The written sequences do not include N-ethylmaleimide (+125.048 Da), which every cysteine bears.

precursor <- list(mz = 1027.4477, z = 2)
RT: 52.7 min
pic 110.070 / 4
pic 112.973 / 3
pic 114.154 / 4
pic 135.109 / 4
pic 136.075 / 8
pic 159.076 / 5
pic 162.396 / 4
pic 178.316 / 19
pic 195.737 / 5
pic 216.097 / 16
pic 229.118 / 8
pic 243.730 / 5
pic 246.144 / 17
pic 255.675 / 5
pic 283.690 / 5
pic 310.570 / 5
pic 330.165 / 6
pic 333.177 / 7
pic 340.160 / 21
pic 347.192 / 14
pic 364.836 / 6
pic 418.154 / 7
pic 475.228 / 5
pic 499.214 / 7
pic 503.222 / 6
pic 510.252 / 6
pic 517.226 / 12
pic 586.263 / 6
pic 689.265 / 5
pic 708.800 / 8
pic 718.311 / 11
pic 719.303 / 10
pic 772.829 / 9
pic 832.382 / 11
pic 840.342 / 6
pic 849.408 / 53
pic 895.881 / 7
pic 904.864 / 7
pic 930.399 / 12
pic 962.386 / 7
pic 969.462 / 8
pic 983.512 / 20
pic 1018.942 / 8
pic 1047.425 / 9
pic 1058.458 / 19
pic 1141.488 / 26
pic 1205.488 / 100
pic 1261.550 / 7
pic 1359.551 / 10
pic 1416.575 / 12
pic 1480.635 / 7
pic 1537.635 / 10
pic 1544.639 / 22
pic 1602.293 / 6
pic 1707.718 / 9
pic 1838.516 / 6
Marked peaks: 110.070 (immonium H), 136.075 (immonium Y), 159.076 (b2), 216.097 (int TN), 229.118 (y2-NH3), 246.144 (y2), 330.165 (y3-NH3), 340.160 (int PGGQ), 347.192 (y3), 418.154 (b5), 499.214 (b6-H2O), 503.222 (int PGGQY), 510.252 (y4), 517.226 (b6), 708.800 (b14++), 772.829 (b15++), 832.382 (y8-NH3), 849.408 (y8), 895.881 (b17-H2O++), 904.864 (b17++), 930.399 (b9), 1018.942 (precursor-NH3++), 1058.458 (b10), 1141.488 (b11-CH4SO), 1205.488 (b11), 1261.550 (y11), 1359.551 (b13), 1416.575 (b14), 1480.635 (b15-CH4SO), 1544.639 (b15), 1707.718 (b16)
Best hit: ASDSGVFEHQM(+15.99)PGGQYTNL - 99%
Modifications: oxidation on M11
Backbone bonds with an ion: 12 of 18
Observed mass: 2052.881 Da
Specificity: one end was not made by the enzyme

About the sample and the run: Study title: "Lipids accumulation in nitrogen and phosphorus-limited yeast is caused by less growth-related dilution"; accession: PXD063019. The study covers Yarrowia lipolytica and Rhodotorula toruloides. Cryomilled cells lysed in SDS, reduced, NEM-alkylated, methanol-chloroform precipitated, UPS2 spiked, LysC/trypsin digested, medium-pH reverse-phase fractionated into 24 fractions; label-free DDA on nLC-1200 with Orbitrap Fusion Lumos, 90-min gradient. Experimental condition: strain: IFO0880; material: cells; method: label-free data-dependent acquisition, Orbitrap Fusion Lumos. Peptides were produced with trypsin as the protease. Fragmentation was carried out by HCD.